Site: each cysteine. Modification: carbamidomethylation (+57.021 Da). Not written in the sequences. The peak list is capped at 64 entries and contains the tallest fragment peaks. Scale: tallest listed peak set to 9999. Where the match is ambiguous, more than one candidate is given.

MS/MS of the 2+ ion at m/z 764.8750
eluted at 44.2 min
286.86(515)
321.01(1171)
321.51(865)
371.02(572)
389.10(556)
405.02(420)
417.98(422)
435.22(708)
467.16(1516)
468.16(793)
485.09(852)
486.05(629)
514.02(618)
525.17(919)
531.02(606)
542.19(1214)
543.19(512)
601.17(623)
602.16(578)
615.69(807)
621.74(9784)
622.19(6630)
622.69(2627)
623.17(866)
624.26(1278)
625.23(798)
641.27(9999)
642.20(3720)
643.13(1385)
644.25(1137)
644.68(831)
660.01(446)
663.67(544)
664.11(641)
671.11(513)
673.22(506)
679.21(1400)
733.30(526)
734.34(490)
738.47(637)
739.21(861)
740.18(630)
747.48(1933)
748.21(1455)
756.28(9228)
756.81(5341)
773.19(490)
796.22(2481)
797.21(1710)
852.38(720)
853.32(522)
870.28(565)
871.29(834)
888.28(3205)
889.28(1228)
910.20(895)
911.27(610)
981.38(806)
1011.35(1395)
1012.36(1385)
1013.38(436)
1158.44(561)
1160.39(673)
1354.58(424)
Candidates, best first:
1. NGDMIELDVPNRR, probability 90%
Mods: none; Molecular formula: C62H105N21O22S; Monoisotopic mass: 1527.7464 Da; Share of listed intensity explained: 57%; Bonds covered: 9 of 12; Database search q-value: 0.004; Observed mass: 1527.735 Da
Fragment annotation: 542.19 is y4, 641.27 is y5, 756.28 is y6, 435.22 is y7^2, 621.74 is y10^2, 679.21 is y11^2, 286.86 is b3, 417.98 is b4, 531.02 is b5, 773.19 is b7, 888.28 is b8, 1354.58 is b12, 525.17 is y4-17, 624.26 is y5-17, 739.21 is y6-17, 852.38 is y7-17, 981.38 is y8-17, 514.02 is b5-17, 870.28 is b8-18, 871.29 is b8-17, 756.81 is precursor-17^2, 543.19 is y4 isotope, 642.20 is y5 isotope, 889.28 is b8 isotope

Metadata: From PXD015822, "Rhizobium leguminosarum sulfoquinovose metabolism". The biological material was derived from Rhizobium cf. leguminosarum. Sample details: material: whole cell lysate; treatment: sulfoquinovose. Protease used: trypsin. Spectra were recorded on LTQ Orbitrap Elite using CID fragmentation. MS2 resolution: low (0.5 m/z tolerance).